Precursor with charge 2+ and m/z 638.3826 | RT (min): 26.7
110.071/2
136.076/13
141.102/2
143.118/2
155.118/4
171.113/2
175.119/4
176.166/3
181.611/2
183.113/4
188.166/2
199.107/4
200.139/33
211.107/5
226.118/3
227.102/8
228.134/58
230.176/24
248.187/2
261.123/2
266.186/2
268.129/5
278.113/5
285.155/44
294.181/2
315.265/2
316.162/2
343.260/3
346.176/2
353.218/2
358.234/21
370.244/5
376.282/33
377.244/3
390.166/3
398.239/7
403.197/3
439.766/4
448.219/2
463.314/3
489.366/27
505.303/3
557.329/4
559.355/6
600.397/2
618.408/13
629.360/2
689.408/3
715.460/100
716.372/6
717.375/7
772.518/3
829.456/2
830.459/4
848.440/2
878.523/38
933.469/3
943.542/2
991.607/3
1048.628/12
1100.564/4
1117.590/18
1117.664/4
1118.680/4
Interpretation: NIGIYPEIK[+229.1629] - confident, 99%
Elemental formula: C57[13C]4H99N12[15N]O16; Cleavages seen: 7 of 8; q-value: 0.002; Taxon: Escherichia coli; Measured neutral mass: 1274.751 Da; Stretches of unproven order: N1-I2
Interpreted peaks: y4 = 715.460, b2 = 228.134, b3 = 285.155, y5 = 878.523, a2 = 200.139, y1 = 376.282, y2 = 489.366, y4^2 = 358.234, immonium Y = 136.076, y3 = 618.408, y7 = 1048.628, int(PE) = 227.102, b4 = 398.239, a4 = 370.244, b2-17 = 211.107, b3-17 = 268.129, y5^2 = 439.766, int(PE-28) = 199.107, y6 = 991.607, int(YPE) = 390.166, y3-18 = 600.397, int(IG) = 171.113, int(IG-28) = 143.118, int(YP) = 261.123

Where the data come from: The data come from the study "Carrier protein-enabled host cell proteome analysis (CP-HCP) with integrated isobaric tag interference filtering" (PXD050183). This sample is of Escherichia coli origin. Proteolysis was carried out with trypsin. Instrument: Orbitrap Fusion (fragmentation by HCD).